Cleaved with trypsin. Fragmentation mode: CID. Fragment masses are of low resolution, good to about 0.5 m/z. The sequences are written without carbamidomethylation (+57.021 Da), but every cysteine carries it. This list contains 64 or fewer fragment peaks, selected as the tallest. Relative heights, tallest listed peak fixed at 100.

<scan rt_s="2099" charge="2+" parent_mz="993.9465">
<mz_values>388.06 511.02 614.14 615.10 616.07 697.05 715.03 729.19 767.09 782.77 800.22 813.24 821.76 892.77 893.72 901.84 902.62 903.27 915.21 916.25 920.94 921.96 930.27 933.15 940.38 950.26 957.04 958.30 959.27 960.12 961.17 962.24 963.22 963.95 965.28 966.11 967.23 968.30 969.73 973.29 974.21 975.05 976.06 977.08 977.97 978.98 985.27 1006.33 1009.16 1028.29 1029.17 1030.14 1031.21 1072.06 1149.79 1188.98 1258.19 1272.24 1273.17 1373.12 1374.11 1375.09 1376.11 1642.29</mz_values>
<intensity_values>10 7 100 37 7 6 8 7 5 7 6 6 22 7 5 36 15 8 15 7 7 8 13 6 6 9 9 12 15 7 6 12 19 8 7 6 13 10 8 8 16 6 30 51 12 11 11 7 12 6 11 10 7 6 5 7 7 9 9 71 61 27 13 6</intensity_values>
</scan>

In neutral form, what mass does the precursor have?
Mass (neutral) 1985.878 Da, computed as (m/z − 1.00728) × 2.

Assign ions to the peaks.
y3: 388.06
y5: 614.14
y6: 729.19
y7: 915.21
y10: 1272.24
y14 2+: 821.76
y15 2+: 901.84
y16 2+: 950.26
b7: 715.03
b9: 957.04
b10: 1072.06
b11: 1258.19
b12: 1373.12
b14 2+: 800.22
y15-H2O 2+: 892.77
b7-H2O: 697.05
y5 13C: 615.10
y7 13C: 916.25
y10 13C: 1273.17
b12 13C: 1374.11

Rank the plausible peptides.
SPCPASDNKDWDPEIQK
ID confidence: very high, 99%